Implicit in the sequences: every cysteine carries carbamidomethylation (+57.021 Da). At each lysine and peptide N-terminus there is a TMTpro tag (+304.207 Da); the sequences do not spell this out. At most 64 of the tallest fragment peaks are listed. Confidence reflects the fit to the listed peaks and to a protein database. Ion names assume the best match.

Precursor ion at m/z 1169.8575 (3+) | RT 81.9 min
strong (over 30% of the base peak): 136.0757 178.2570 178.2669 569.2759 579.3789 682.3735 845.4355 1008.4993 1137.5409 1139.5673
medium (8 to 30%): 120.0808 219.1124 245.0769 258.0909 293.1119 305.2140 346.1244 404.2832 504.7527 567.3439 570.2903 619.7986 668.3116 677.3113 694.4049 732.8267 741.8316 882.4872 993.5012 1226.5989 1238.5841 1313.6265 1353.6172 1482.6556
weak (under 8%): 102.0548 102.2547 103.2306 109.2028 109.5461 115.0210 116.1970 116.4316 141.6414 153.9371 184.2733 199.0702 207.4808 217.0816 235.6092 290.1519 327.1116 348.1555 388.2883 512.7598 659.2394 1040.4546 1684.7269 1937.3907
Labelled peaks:
m/z 845.4355: b4+
m/z 1008.4993: b5+
m/z 1139.5673: y7+
m/z 1137.5409: b6+
m/z 682.3735: b3+
m/z 136.0757: Imm-Y
m/z 579.3789: y2+
m/z 570.2903: y7++
m/z 882.4872: y5+
m/z 346.1244: int(ETD)
m/z 245.0769: int(DE)
m/z 404.2832: b1+
m/z 305.2140: whole tag
m/z 1238.5841: b7+
m/z 1482.6556: b9+
m/z 219.1124: int(AF)
m/z 293.1119: int(YE)
m/z 1353.6172: b8+
m/z 1313.6265: y9+
m/z 993.5012: int(PCSTDK)
m/z 1226.5989: y8+
m/z 567.3439: b2+
m/z 120.0808: Imm-F
m/z 694.4049: y3+
m/z 258.0909: int(PC)
m/z 1684.7269: b11+
m/z 290.1519: int(AFA)
m/z 348.1555: int(FAE)
m/z 217.0816: int(TD)
m/z 512.7598: y6-H2O++
m/z 199.0702: int(TD-H2O)
m/z 102.0548: Imm-E
Peptide matches:
#1 VYDYYETDEMAFAEYSSPCSTDKQ	0.90
Modified residues: only the fixed ones | Molecular formula: C142[13C]14H225N29[15N]4O54S2 | Theoretical neutral mass: 3506.5667 Da | Precursor error: -4.6 ppm | Matched intensity: 69% | Bond coverage: 16 of 23 | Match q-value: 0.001 | Neutral mass: 3506.551 Da

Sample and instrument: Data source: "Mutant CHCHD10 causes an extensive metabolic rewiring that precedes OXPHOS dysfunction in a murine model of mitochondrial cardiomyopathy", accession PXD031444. The sample was obtained from Mus musculus. Sample details: material: heart. Proteins were proteolysed with trypsin. Instrument: Orbitrap Fusion Lumos, HCD.